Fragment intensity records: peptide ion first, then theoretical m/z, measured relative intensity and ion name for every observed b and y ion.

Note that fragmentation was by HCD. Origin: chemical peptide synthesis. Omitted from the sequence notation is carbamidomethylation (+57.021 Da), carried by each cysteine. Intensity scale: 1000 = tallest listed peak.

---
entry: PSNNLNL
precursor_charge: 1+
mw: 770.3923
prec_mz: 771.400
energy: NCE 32
mz: [185.092, 246.145, 299.135, 359.229, 413.178, 526.262, 640.305]
height: [110, 80, 360, 60, 1000, 780, 220]
assignment: ["b2+", "y2+", "b3+", "y3+", "b4+", "b5+", "b6+"]

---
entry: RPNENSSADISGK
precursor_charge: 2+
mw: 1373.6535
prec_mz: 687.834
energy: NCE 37
mz: [147.113, 204.134, 254.161, 291.166, 404.250, 428.699, 486.212, 497.247, 519.277, 611.290, 698.322, 785.354, 856.391, 971.418, 1084.502, 1171.534, 1228.555]
height: [140, 280, 20, 410, 130, 10, 40, 30, 30, 40, 50, 50, 60, 1000, 90, 70, 60]
assignment: ["y1+", "y2+", "b2+", "y3+", "y4+", "b8++", "b9++", "b4+", "y5+", "b5+", "b6+", "b7+", "b8+", "b9+", "b10+", "b11+", "b12+"]

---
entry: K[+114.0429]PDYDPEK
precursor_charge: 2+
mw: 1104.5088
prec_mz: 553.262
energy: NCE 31
mz: [147.113, 276.155, 340.198, 373.208, 432.193, 455.225, 488.235, 618.288, 651.298, 733.315, 766.325, 830.368, 863.378, 959.411]
height: [220, 80, 100, 1000, 40, 70, 60, 60, 120, 740, 160, 20, 700, 140]
assignment: ["y1+", "y2+", "b2+", "y3+", "y7++", "b3+", "y4+", "b4+", "y5+", "b5+", "y6+", "b6+", "y7+", "b7+"]

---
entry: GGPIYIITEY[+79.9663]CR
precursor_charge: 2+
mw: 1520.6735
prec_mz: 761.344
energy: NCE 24
mz: [175.119, 212.103, 325.187, 335.150, 488.250, 578.179, 599.254, 601.334, 704.323, 707.222, 714.419, 732.833, 808.270, 815.466, 921.354, 944.509, 1034.438, 1197.501]
height: [30, 200, 270, 60, 540, 170, 30, 650, 300, 270, 320, 80, 1000, 100, 980, 30, 920, 790]
assignment: ["y1+", "b3+", "b4+", "y2+", "b5+", "y3+", "y8++", "b6+", "y10++", "y4+", "b7+", "y11++", "y5+", "b8+", "y6+", "b9+", "y7+", "y8+"]

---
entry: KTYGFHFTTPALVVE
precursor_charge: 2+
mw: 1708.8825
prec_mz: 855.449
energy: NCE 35
mz: [148.060, 230.150, 247.129, 346.197, 393.213, 441.219, 491.743, 542.267, 590.793, 597.303, 626.311, 627.371, 682.854, 732.388, 734.362, 881.430, 982.478, 1083.526, 1251.616, 1364.700, 1463.768]
height: [300, 40, 550, 20, 20, 30, 40, 180, 140, 60, 1000, 20, 520, 130, 130, 110, 110, 310, 210, 190, 50]
assignment: ["y1+", "b2+", "y2+", "y3+", "b3+", "b7++", "b8++", "b9++", "b10++", "b5+", "b11++", "y6+", "b12++", "b13++", "b6+", "b7+", "b8+", "b9+", "b11+", "b12+", "b13+"]

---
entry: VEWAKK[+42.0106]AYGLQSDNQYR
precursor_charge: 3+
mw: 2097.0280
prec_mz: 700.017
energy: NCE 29
mz: [175.119, 229.118, 338.182, 392.721, 415.198, 428.240, 455.704, 466.241, 486.235, 509.771, 538.282, 580.284, 594.824, 622.289, 695.311, 782.343, 806.908, 842.426, 855.472, 910.401, 935.466, 999.987, 1018.536, 1023.485, 1075.557, 1080.507, 1188.641, 1243.570, 1314.607, 1484.713]
height: [100, 350, 100, 30, 70, 50, 60, 70, 60, 10, 80, 290, 20, 10, 230, 1000, 110, 110, 160, 720, 210, 40, 50, 80, 200, 250, 80, 90, 60, 30]
assignment: ["y1+", "b2+", "y2+", "b6++", "b3+", "b7++", "y7++", "y3+", "b4+", "b8++", "b9++", "y4+", "b10++", "y10++", "y5+", "y6+", "y13++", "y14++", "b7+", "y7+", "y15++", "y16++", "b8+", "y8+", "b9+", "y9+", "b10+", "y10+", "y11+", "y12+"]